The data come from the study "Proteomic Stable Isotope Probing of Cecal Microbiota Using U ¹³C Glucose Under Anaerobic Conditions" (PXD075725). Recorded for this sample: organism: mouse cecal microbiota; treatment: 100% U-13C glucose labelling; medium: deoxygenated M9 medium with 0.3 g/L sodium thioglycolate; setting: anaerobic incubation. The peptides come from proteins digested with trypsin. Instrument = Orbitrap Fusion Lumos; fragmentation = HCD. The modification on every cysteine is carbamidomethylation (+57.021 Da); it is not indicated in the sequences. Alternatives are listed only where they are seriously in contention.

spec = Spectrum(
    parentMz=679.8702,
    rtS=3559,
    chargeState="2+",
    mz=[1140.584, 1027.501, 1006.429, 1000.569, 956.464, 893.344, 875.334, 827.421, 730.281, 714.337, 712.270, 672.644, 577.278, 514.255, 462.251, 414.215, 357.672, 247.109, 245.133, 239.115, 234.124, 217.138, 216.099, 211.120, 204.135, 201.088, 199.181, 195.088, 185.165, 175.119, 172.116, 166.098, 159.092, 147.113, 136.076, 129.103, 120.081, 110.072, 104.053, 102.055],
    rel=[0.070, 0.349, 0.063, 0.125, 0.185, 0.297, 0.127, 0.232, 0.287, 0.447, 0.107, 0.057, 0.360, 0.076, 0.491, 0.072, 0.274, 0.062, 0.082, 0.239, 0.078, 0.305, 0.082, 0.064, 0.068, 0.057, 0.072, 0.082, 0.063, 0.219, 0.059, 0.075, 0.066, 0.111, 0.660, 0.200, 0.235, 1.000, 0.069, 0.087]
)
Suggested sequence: MINPSEISQVLK, probability 0.90
Chemical formula: C59H103N15O19S | Calculated monoisotopic mass: 1357.7275 Da | Mass error: -1.2 ppm | Intensity explained: 13% | Cleavages seen: 3 of 11 | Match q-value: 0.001 | Observed mass: 1357.726 Da | Residues whose order the peaks leave open: M1-I2, P4-L11
Explained peaks:
a_2	217.14
y_1-H2O	129.10
y_9	1000.57
y_1	147.11
imm(E)	102.06
b_2	245.13
imm(M)	104.05
Probable co-eluting peptide: HTNFDDYIAELHDGVMR, 3+, precursor 678.31. Ions: y_1 175.12, b_2 239.12, y_4 462.25, y_5 577.28, y_6 714.34, b_6 730.28, y_7 827.42, b_7 893.34, y_8 956.46, b_8 1006.43, y_9 1027.50, y_10 1140.58